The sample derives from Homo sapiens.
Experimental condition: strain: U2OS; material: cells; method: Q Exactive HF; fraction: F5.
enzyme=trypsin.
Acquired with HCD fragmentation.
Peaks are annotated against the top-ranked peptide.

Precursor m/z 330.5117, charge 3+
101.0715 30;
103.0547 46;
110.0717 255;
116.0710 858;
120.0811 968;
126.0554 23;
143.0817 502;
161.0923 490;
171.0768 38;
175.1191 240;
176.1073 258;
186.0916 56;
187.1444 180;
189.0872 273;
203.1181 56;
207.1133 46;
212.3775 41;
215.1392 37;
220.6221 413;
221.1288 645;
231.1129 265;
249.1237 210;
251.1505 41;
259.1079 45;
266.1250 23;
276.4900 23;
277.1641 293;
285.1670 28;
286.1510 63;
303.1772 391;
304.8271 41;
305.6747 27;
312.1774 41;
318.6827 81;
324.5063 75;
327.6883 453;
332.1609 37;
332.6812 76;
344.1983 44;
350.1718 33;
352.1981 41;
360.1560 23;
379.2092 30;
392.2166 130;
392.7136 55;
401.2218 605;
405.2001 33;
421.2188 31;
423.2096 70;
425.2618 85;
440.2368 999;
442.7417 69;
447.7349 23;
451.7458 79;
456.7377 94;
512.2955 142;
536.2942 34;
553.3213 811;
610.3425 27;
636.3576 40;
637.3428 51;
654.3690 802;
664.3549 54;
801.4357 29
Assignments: y3+ 440.2368 | F immonium 120.0811 | y4+ 553.3213 | y5+ 654.3690 | int TF-CO 221.1288 | y6++ 401.2218 | a2+ 161.0923 | y5++ 327.6883 | y3++ 220.6221 | y2+ 303.1772 | y4++ 277.1641 | b2+ 189.0872 | int TF-H2O 231.1129 | H immonium 110.0717 | y1+ 175.1191 | int TF 249.1237 | int TL-CO 187.1444 | y6-H2O++ 392.2166 | y5-H2O++ 318.6827 | y7++ 451.7458 | p-H2O+++ 324.5063 | y3-NH3+ 423.2096 | y7-H2O++ 442.7417 | y2-NH3+ 286.1510 | y6-NH3++ 392.7136 | y5-NH3+ 637.3428 | int LH 251.1505 | int TLH 352.1981 | y5-H2O+ 636.3576 | b2-H2O+ 171.0768 | int TFT-H2O 332.1609 | int TL 215.1392 | y4-NH3+ 536.2942 | int TFT 350.1718 | Q immonium 101.0715 | int LHQ 379.2092 | y6+ 801.4357 | y2-H2O+ 285.1670 | int HQ 266.1250
Sequence: STFTLHQR - confident
Modified residues: none | Bond coverage: 7 of 7 | Protein match: Zinc finger protein 337 (ZNF337, Q9Y3M9) | Residues: 473-480 | Taxon: Homo sapiens